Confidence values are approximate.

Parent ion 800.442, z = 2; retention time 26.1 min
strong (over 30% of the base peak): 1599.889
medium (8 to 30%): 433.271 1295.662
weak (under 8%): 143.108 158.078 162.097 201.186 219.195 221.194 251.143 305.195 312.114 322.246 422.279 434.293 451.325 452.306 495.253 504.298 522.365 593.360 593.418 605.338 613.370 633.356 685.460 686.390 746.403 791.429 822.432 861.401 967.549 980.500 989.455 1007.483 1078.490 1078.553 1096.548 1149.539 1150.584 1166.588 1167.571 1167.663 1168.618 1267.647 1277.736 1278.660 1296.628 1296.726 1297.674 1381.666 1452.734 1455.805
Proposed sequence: (itraq8)-QAESASEAAK(itraq8)
Match probability: 99%
PTMs: an iTRAQ 8-plex tag on the N-terminus and an iTRAQ 8-plex tag on K10 | Calculated monoisotopic mass: 1598.8725 Da | Share of listed intensity explained: 52% | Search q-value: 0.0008 | From protein: B-cell receptor-associated protein 31 (BCAP31, P51572) | Position in protein: 139-148 | Observed mass: 1598.869 Da
Explained peaks: b1 at 433.271; y1-17 at 434.293; y1 at 451.325; y2 at 522.365; b3 at 633.356; b5 at 791.429; y7 at 967.549; b7 at 1007.483; b8 at 1078.553; y9-17 at 1150.584; p at 1599.889

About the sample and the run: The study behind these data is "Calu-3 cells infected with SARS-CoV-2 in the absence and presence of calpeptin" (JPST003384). Organism(s): Homo sapiens. The sample: strain: Calu-3; material: cells. Proteolysis: trypsin. These spectra were measured on TripleTOF 5600.